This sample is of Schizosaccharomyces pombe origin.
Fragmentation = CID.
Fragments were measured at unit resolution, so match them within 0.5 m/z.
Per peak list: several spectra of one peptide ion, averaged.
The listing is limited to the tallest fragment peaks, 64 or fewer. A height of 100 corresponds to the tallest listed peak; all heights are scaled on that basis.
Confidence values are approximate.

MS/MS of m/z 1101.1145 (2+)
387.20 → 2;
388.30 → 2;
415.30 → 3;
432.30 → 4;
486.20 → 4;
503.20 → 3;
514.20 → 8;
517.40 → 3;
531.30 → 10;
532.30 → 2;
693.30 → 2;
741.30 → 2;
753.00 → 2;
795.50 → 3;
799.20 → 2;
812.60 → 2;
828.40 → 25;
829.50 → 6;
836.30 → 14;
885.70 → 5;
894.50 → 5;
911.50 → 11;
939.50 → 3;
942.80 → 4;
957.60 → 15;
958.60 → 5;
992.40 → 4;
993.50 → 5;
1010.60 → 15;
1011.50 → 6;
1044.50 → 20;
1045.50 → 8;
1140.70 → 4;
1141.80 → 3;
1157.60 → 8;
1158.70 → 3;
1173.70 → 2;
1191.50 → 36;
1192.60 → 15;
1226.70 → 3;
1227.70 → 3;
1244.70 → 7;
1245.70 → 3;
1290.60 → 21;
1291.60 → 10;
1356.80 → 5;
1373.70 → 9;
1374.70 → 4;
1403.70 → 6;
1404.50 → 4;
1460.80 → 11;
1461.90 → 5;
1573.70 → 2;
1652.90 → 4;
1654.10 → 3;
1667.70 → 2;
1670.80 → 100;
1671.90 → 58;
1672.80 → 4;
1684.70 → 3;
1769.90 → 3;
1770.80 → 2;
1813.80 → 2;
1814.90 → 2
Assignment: FAVNVPLGLVFSEPTIEGLAK 99%
Mods: none | Chemical formula: C104H165N23O29 | Cleavages seen: 12 of 20 | Residues whose order the peaks leave open: F1-N4, P14-I16, G18-K21
Ions assigned:
1670.80 → y16
1671.90 → y16 M+1
1191.50 → y11
828.40 → y8
1290.60 → y12
1044.50 → y10
1010.60 → b10
1192.60 → y11 M+1
957.60 → y9
836.30 → y16^2
1460.80 → y14
911.50 → b9
531.30 → b5
1291.60 → y12 M+1
1373.70 → b13
1045.50 → y10 M+1
1157.60 → b11
514.20 → b5-NH3
1244.70 → b12
829.50 → y8 M+1
1011.50 → b10 M+1
1403.70 → y13
958.60 → y9 M+1
993.50 → b10-NH3
885.70 → y17^2
1461.90 → y14 M+1
894.50 → b9-NH3
1356.80 → b13-NH3
432.30 → b4
1374.70 → b13 M+1
1140.70 → b11-NH3
1404.50 → y13 M+1
1652.90 → y16-H2O
1245.70 → b12 M+1
1226.70 → b12-H2O
1769.90 → y17
939.50 → y9-H2O
1158.70 → b11 M+1
517.40 → y5
1654.10 → y16-H2O M+1
503.20 → a5
1141.80 → b11-NH3 M+1
741.30 → b7
1573.70 → y15
1813.80 → b17
388.30 → y4
1173.70 → y11-H2O
693.30 → y13-H2O^2
1814.90 → b17 M+1
532.30 → b5 M+1
1770.80 → y17 M+1